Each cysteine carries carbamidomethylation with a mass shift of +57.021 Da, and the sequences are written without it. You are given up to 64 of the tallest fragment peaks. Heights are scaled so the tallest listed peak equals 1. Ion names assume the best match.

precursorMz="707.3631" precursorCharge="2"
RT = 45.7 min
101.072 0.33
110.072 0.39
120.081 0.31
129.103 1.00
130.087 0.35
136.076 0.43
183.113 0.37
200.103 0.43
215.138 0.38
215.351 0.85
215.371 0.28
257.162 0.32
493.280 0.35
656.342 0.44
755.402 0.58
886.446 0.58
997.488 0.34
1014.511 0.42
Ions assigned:
129.103: y1-H2O+
755.402: y6+
886.446: y7+
656.342: y5+
200.103: internal-AQ
136.076: imm(Y)
1014.511: y8+
183.113: b2-H2O+
130.087: y1-NH3+
493.280: y4+
997.488: y8-NH3+
101.072: imm(Q)
257.162: y2-H2O+
120.081: imm(F)
Best candidate: LSAQQMVYFAQK
Confidence in the match: 0.90
Modifications: none | Molecular formula: C64H100N16O18S | Calculated mass: 1412.7122 Da | Precursor mass error: -0.4 ppm | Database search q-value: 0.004 | Precursor neutral mass: 1412.712 Da

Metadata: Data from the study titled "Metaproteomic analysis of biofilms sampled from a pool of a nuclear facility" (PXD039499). Bead-beating extraction, short SDS-PAGE band, reduction and alkylation, trypsin digestion; nanoLC on C18, 60 min gradient, Q Exactive HF data-dependent top20. Proteins were proteolysed with trypsin. Mass spectrometer used: Q Exactive HF.